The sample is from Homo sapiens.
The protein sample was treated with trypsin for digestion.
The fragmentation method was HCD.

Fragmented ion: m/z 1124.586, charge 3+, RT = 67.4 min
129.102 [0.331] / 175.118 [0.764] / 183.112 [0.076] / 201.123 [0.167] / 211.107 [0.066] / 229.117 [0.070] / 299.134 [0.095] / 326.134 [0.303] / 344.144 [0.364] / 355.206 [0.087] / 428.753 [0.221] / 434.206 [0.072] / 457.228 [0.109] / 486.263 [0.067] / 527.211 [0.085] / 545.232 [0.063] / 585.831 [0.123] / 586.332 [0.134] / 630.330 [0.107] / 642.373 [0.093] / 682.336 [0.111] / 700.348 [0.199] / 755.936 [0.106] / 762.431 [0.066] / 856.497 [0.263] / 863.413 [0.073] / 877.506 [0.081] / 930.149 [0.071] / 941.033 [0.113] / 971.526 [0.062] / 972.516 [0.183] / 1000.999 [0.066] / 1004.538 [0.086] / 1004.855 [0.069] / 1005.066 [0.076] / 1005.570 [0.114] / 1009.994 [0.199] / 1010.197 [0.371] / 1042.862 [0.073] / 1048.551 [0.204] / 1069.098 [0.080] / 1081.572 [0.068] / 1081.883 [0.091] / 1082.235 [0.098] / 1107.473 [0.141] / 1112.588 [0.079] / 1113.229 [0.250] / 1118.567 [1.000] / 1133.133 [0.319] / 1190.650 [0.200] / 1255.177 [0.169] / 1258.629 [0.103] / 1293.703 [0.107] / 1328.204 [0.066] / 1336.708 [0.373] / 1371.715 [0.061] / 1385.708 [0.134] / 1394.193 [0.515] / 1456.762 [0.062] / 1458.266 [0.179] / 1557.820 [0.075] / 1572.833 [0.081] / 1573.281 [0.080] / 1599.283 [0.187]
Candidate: EVDLKDYEDQQKQLEQVIAKDLLPSRDR (confidence 0.99)
Mods: none
Calculated monoisotopic mass: 3370.7369 Da
Bonds covered: 18 of 27
Protein match: Fibrinogen alpha chain (FGA, P02671)
Location: 191-218
Observed mass: 3370.736 Da
Order taken from the database: K5-D6, Q13-E15, Q16-V17, A19-K20, P24-D27
Fragment matches:
- 1118.567: prec-H2O+++
- 175.118: y(1)
- 1336.708: y(22)++
- 344.144: b(3)
- 1133.133: y(19)++
- 326.134: b(3)-H2O
- 856.497: y(7)
- 428.753: y(7)++
- 1048.551: y(26)+++
- 1190.650: y(20)++
- 700.348: b(6)
- 1458.266: y(24)++
- 1255.177: y(21)++
- 201.123: a(2)
- 1107.473: b(9)
- 1385.708: y(23)-NH3++
- 586.332: y(10)++ M+1
- 585.831: y(10)++
- 1005.570: y(17)++ M+1
- 941.033: y(16)++
- 682.336: b(6)-H2O
- 457.228: b(4)
- 630.330: y(5)
- 755.936: y(13)++
- 1258.629: b(21)++
- 642.373: y(11)++
- 1069.098: y(18)++
- 1005.066: y(17)++
- 863.413: b(7)
- 229.117: b(2)
- 1081.572: y(27)+++
- 486.263: y(8)++
- 211.107: b(2)-H2O
- 545.232: b(9)-H2O++
- 971.526: y(8)
- 1371.715: b(23)++